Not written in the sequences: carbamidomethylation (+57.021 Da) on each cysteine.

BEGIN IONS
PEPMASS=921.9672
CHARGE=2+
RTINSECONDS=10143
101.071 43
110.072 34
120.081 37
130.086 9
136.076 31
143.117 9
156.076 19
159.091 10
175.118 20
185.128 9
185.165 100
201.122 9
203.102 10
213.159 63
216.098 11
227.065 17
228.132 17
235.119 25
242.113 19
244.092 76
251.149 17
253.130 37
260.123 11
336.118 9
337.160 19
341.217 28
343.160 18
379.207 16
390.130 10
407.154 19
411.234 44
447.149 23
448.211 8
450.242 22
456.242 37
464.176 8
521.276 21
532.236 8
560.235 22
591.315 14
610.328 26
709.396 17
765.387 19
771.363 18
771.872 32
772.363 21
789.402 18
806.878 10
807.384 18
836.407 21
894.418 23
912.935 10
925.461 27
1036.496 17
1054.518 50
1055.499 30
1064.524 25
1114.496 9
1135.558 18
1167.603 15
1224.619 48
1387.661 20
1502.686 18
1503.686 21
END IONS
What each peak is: 101.071 [imm Q], 110.072 [imm H], 136.076 [imm Y], 185.128 [int(LA)], 185.165 [a2], 213.159 [b2], 216.098 [int(QD-CO)], 228.132 [int(VQ)], 244.092 [int(QD)], 251.149 [int(HL)], 336.118 [int(DYG)], 337.160 [int(AQH)], 341.217 [b3], 343.160 [int(VQD)], 379.207 [int(QHL)], 407.154 [int(QDY)], 411.234 [y4], 450.242 [int(AQHL)], 456.242 [b4], 464.176 [int(QDYG)], 610.328 [y6], 709.396 [y7], 789.402 [b7], 806.878 [y15-H2O^2+], 807.384 [y15-NH3^2+], 925.461 [y9], 1036.496 [y10-H2O], 1054.518 [y10], 1167.603 [y11], 1224.619 [y12], 1387.661 [y13], 1502.686 [y14], 1503.686 [y14 M+1]
Best candidate: LVQDYGLESEVAQHLAA
Certainty: 0.99
Modifications: none | Calculated mass: 1841.9159 Da | Matched intensity: 62% | Protein match: Glycerol-3-phosphate dehydrogenase, mitochondrial (GPD2, P43304) | Species: Homo sapiens | Order not fixed by the main ion series: L1-V2, S9-E10, A12-Q13, H14-A17

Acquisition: The sample analysed here came from Homo sapiens. Sample conditions: material: colorectal tissue, microdissected cells (FFPE); clinical group: normal mucosa. Frag. method: HCD.